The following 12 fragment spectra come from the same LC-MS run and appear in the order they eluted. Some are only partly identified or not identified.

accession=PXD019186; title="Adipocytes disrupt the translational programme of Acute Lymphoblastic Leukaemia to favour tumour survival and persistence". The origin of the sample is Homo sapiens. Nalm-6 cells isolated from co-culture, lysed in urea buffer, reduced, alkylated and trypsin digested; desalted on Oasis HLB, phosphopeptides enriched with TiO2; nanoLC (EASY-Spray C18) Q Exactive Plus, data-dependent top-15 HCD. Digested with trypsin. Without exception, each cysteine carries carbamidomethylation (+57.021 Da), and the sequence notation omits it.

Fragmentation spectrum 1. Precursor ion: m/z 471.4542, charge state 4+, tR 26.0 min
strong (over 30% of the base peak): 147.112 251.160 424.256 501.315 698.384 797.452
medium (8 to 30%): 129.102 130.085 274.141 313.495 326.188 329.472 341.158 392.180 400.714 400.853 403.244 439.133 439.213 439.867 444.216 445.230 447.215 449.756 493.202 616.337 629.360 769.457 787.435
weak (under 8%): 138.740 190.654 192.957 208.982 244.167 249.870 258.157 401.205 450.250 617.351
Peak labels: y1 +K (147.112), y2 +P (244.167), y4 +TR (501.315), y4++ (251.160), y5 +D (616.337), y7++ +PS (400.714), b3 +DRS[Phospho] (439.133), y1-H2O (129.102), y1-NH3 (130.085), b3-H3PO4 (341.158), b8-H3PO4++ (493.202)
Assignment: DRS[Phospho]PHRSS[Phospho]PSDTRPK (fair, 65%); DRS[Phospho]PHRS[Phospho]SPSDTRPK (speculative, 20%)
The fragments leave the site open.

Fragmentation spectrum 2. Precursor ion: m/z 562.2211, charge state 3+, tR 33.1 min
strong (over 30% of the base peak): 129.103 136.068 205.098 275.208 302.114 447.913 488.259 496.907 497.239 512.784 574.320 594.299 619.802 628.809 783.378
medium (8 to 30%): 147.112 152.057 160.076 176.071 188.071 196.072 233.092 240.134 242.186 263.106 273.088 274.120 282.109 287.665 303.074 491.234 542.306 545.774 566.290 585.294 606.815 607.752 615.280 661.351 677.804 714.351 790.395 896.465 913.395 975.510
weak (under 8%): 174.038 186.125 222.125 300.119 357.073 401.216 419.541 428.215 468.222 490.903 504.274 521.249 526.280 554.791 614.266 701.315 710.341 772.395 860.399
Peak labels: y1 +K (147.112), y2 +K (275.208), y5 +PSD (574.320), y5++ (287.665), y6 +S (661.351), y7 +E (790.395), y9 +GK (975.510), y9++ (488.259), y10++ +D (545.774), y11++ +P (594.299), y12++ +S[Phospho] (677.804), y1-H2O (129.103), y11-H2O++ (585.294), y12-H3PO4++ (628.809), y13-H3PO4++ (710.341), b2-H3PO4 (233.092), a2 (303.074), internal PSD-H2O (282.109), internal PSD (300.119), internal PSDK (428.215)
Assignment: S[Phospho]YS[Phospho]PDGKESPSDKK (firm, 98%)

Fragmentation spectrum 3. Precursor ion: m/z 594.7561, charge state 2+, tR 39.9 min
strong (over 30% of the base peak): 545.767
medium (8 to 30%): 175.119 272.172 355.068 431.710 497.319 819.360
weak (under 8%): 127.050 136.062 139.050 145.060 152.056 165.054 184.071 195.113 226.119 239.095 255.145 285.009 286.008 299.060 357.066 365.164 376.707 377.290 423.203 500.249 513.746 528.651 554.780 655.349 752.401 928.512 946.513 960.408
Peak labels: y1 +R (175.119), y2 +P (272.172), y7 (960.408), b4 (500.249), y2-NH3 (255.145), y7-H3PO4++ (431.710), b7-H3PO4 (819.360), precursor-H3PO4++ (545.767)
Assignment: IDRDSYS[Phospho]PR (good, 85%); IDRDS[Phospho]YSPR (speculative, 10%)
The fragments leave the site open.

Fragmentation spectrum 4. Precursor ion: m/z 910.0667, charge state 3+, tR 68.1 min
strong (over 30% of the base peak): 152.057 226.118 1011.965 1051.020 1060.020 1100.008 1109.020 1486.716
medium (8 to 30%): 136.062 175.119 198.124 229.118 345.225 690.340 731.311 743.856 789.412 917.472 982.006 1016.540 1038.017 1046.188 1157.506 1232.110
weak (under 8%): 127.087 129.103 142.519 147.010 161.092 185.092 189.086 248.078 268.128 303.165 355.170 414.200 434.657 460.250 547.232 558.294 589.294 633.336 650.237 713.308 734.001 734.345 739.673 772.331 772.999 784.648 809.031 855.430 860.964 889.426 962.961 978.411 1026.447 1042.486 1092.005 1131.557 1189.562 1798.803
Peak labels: y1 +R (175.119), y3 +AV (345.225), y4 +D (460.250), y5 +E (589.294), y6 +T (690.340), y7 +V (789.412), y8 +Q (917.472), y9 +V (1016.540), y10 +D (1131.557), y14 (1486.716), y14++ (743.856), b2 +ST (189.086), b4 +PQ (414.200), y19-H3PO4++ (1011.965), y21-H3PO4++ (1109.020), b3-H2O (268.128), b8-H3PO4 (734.345), a2 (161.092)
Assignment: STPQPPS[Phospho]GKTT[Phospho]PNSGDVQVTEDAVR (fair, 75%); STPQPPS[Phospho]GKT[Phospho]TPNSGDVQVTEDAVR (speculative, 10%); STPQPPSGKT[Phospho]T[Phospho]PNSGDVQVTEDAVR (speculative, 10%)
The fragments leave the site open.

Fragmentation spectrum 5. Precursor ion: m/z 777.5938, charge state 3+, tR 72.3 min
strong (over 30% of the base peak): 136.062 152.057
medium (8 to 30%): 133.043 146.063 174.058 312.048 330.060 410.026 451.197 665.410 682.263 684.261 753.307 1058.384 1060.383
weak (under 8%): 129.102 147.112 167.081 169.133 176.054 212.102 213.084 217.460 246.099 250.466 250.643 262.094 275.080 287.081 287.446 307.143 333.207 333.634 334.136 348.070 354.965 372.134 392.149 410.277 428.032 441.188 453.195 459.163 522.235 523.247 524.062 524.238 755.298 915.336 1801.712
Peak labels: y1 +K (147.112), y2 +C (307.143), y4 +GS (451.197), y5 +A (522.235), y6 +C (682.263), y1-H2O (129.102), imm. C(cam) (133.043)
Assignment: [Acetyl]-M[Oxidation]DPNCSCAAGVS[Phospho]CTCAGSCK (fair, 70%); [Acetyl]-M[Oxidation]DPNCSCAAGVSCT[Phospho]CAGSCK (speculative, 10%); [Acetyl]-M[Oxidation]DPNCS[Phospho]CAAGVSCTCAGSCK (speculative, 10%)
The fragments leave the site open.

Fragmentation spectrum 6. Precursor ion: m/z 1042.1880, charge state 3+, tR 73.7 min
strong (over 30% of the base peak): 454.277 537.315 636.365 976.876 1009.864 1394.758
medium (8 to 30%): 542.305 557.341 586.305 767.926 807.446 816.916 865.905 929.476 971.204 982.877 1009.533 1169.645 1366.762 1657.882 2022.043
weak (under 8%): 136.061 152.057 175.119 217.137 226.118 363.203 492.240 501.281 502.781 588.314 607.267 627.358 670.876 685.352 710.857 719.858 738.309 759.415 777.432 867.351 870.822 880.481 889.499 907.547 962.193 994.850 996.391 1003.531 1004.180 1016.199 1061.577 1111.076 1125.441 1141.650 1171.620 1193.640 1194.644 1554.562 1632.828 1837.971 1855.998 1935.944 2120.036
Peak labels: y1 +R (175.119), y5 (557.341), y8 +PPR (907.547), y8++ (454.277), y10++ +PS[Phospho] (586.305), y12++ +PT (685.352), y15++ +PPS[Phospho] (865.905), b6 (542.305), b9 +PPA (807.446), b11++ +PP (501.281), b13 +PA (1169.645), b15 +PQ (1394.758), y10-H3PO4++ (537.315), y12-H3PO4++ (636.365), y13-H3PO4++ (719.858), y15-H3PO4 (1632.828), y15-H3PO4++ (816.916), y17-H3PO4++ (929.476), b3-H2O (226.118), b18-H3PO4 (1657.882), b20-H3PO4 (1855.998), b20-H2O (1935.944), b22-H3PO4 (2120.036), a13 (1141.650), a15 (1366.762), precursor-H3PO4+++ (1009.533), internal PPAP (363.203), internal PPPAPQ (588.314), precursor-H3PO4+++ isotope (1009.864)
Assignment: AATAARPPAPPPAPQPPS[Phospho]PTPS[Phospho]PPRPTLAR (good, 90%)

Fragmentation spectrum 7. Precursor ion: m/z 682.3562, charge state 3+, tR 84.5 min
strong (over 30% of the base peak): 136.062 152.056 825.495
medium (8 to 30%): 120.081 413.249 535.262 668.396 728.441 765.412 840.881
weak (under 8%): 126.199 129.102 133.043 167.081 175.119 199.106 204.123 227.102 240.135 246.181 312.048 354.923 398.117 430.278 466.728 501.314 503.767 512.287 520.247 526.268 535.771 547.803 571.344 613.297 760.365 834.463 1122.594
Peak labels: y1 +R (175.119), y4 +VVG (430.278), y5 +A (501.314), y8 +GGL (728.441), y9 +P (825.495), y9++ (413.249), b11-H3PO4 (1122.594)
Assignment: DS[Phospho]DKRPSLGLAPGGLAVVGR (tentative, 45%); DSDKRPS[Phospho]LGLAPGGLAVVGR (tentative, 45%)
The fragments leave the site open.

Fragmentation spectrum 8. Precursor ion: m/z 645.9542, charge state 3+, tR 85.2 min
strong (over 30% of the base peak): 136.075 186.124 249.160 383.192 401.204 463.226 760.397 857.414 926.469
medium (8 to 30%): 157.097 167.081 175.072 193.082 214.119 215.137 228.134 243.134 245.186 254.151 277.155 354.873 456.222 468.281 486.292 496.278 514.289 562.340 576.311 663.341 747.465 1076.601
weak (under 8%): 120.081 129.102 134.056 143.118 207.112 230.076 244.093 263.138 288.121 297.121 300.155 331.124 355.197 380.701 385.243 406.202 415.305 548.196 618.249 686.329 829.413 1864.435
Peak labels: y4 (406.202), y5 +G (463.226), y6 +I (576.311), y7 +S (663.341), y8 +P (760.397), y8++ (380.701), b2 +IY (277.155), y9-H3PO4 (829.413), y10-H3PO4 (926.469), a2 (249.160), internal SS (175.072), internal IGG (228.134), internal DN (230.076), internal TDN (331.124), internal PSIG (355.197), imm. F (120.081), imm. Y (136.075)
Assignment: IYSFTDNAPS[Phospho]PSIGGSSR (good, 90%)

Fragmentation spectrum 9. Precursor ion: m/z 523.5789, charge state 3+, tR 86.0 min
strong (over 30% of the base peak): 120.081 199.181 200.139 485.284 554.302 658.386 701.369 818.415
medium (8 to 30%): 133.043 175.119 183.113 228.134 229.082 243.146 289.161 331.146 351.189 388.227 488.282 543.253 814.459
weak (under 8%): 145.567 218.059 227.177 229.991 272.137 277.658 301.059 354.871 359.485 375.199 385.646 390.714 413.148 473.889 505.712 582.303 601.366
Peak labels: y1 +R (175.119), y2 +N (289.161), y3 +V (388.227), y4 +P (485.284), y4++ (243.146), b2 +NL (228.134), b5 +NNS (543.253), y2-NH3 (272.137), y5-H3PO4 (554.302), y5-H3PO4++ (277.658), y6-H3PO4 (701.369), y6-H3PO4++ (351.189), y7-H3PO4 (814.459), a2 (200.139), imm. F (120.081)
Assignment: NLNNSNLFS[Phospho]PVNR (firm, 99%)
Probably mixed in: LLCGLLAER/2 at m/z 522.80, with b2 (227.177), y3 (375.199), y4 (488.282), y5 (601.366), y6 (658.386), y7 (818.415)

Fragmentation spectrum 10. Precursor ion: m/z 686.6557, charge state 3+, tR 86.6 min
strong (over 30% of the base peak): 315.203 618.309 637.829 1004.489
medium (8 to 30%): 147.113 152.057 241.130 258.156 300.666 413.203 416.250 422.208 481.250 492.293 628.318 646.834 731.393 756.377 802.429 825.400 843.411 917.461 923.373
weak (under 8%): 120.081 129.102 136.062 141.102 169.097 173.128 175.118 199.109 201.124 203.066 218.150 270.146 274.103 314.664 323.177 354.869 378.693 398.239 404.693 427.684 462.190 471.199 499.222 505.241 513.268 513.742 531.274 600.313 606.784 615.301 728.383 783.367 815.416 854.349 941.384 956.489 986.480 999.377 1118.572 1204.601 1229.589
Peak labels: y1 +K (147.113), y2 +A (218.150), y3 +P (315.203), y4 +T (416.250), y5 +D (531.274), y6 +S (618.309), y7 +L (731.393), y8 +A (802.429), y9 +D (917.461), y10 +S (1004.489), y12 +SL (1204.601), b2 +TR (258.156), b7 (854.349), b7++ (427.684), b8 +S (941.384), b8++ (471.199), y1-H2O (129.102), y2-NH3 (201.124), y4-H2O (398.239), y5-H2O (513.268), y10-H2O (986.480), b2-NH3 (241.130), b5-H3PO4 (481.250), b6-H3PO4 (628.318), b6-H3PO4++ (314.664), b7-H3PO4 (756.377), b7-H3PO4++ (378.693), b8-H3PO4 (843.411), b8-H2O (923.373), b8-H3PO4++ (422.208), b8-H2O++ (462.190), b9-H3PO4 (956.489), b12-H3PO4 (1229.589), b12-H3PO4++ (615.301), internal PA-CO (141.102), internal PA (169.097), internal TP (199.109), internal SD (203.066), internal TPA (270.146), internal SDA (274.103), imm. F (120.081)
Assignment: TRPGS[Phospho]FQSLSDALSDTPAK (firm, 98%)

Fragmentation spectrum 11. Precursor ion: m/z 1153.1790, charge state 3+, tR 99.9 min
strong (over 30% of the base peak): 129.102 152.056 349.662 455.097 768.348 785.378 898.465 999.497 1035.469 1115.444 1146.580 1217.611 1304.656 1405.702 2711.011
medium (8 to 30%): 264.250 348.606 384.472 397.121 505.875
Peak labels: y6 (785.378), y7 +I (898.465), y8 +T (999.497), y9 +F (1146.580), y10 +A (1217.611), y11 +S (1304.656), y12 +T (1405.702), y1-H2O (129.102), b8-H3PO4 (768.348)
Assignment: KTPEGDAS[Phospho]PSTPEENETTTTSAFTIQEYFAK (tentative, 55%); KT[Phospho]PEGDASPSTPEENETTTTSAFTIQEYFAK (speculative, 20%); KTPEGDASPST[Phospho]PEENETTTTSAFTIQEYFAK (speculative, 10%)
The fragments leave the site open.

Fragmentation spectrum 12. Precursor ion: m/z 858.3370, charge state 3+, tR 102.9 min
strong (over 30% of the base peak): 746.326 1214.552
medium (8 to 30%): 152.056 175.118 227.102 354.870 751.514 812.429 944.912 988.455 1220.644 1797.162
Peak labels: y1 +R (175.118), y6 (746.326), y8 +IE (988.455), y10 +PE (1214.552), internal PE (227.102)
Assignment: CS[Phospho]DSQSWEDIAPEIEPCAENR (speculative, 20%); CSDSQS[Phospho]WEDIAPEIEPCAENR (speculative, 20%); CSDS[Phospho]QSWEDIAPEIEPCAENR (speculative, 20%)
The fragments leave the site open.